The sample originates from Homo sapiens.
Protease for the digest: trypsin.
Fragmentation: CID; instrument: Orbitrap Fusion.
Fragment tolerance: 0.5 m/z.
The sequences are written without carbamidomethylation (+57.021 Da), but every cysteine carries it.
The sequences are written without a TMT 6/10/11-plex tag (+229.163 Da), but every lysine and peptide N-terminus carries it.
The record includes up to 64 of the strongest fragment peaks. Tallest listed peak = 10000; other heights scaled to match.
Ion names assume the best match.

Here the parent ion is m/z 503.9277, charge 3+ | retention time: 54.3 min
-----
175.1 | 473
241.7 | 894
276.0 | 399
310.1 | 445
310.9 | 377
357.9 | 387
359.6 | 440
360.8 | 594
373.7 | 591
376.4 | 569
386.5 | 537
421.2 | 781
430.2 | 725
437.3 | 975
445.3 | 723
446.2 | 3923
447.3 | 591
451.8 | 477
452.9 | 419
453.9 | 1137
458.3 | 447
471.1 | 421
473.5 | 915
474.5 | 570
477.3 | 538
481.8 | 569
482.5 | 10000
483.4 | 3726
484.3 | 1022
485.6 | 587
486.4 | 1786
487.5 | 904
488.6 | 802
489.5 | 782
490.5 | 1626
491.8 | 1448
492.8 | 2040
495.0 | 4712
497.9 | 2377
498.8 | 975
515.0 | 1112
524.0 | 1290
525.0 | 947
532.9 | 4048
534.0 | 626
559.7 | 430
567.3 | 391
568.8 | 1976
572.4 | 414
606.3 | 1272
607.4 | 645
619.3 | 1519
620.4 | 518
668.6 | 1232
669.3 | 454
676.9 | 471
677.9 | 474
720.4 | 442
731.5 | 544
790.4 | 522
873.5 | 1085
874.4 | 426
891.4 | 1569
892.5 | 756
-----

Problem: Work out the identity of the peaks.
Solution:
* 482.5 = y4
* 532.9 = y9^2
* 446.2 = b2 or b6^2
* 483.4 = y4+i
* 497.9 = p-H2O^3
* 891.4 = b6
* 619.3 = y5
* 524.0 = y9-H2O^2
* 606.3 = b3
* 668.6 = b10^2
* 515.0 = b7^2
* 437.3 = b6-H2O^2
* 241.7 = y4^2
* 892.5 = b6+i
* 607.4 = b3+i
* 360.8 = y6^2
* 620.4 = y5+i
* 175.1 = y1
* 310.1 = y5^2
* 720.4 = y6

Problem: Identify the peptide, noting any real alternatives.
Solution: TDCPSTHPPIR - near certain, 99%

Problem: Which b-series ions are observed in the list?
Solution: b3, b6, b7 and b10.

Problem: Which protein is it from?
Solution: Nocturnin (NOCT, Q9UK39), residues 134 to 144.